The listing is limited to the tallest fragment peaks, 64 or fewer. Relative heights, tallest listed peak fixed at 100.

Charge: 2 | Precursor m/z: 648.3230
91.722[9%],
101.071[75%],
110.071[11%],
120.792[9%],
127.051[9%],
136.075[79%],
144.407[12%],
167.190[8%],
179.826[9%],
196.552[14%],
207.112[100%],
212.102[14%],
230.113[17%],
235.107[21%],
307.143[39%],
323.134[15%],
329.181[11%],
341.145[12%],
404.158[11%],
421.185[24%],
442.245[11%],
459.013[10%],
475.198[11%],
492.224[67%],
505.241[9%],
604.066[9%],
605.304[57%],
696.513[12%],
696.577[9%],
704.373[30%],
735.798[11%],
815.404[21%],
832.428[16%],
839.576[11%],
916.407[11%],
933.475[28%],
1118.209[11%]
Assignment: AYQTQVLANC(+57.02)K (prob. 99%)
Formula: C55H90N16O18S; Calculated monoisotopic mass: 1294.6340 Da; Error: -1.9 ppm; Intensity explained: 75%; Source protein: Serine hydroxymethyltransferase (SHMT1, A0A671WIA5); Protein positions: 327-337; Species: Sparus aurata; Order not fixed by the main ion series: A1-Y2, C10-K11
What each peak is: 307.143 = y2, 421.185 = y3, 492.224 = y4, 605.304 = y5, 704.373 = y6, 832.428 = y7, 933.475 = y8, 235.107 = b2, 404.158 = y3-NH3, 475.198 = y4-NH3, 815.404 = y7-NH3, 207.112 = a2, 212.102 = internal QT-H2O, 230.113 = internal QT, 329.181 = internal TQV, 101.071 = Imm-Q, 136.075 = Imm-Y

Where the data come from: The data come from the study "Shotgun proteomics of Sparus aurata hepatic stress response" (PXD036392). The sample under study is from Sparus aurata. Sample conditions: material: liver; trial: hypoxia; time: 48 h. Proteolysis: trypsin. The instrument in this experiment was Q Exactive.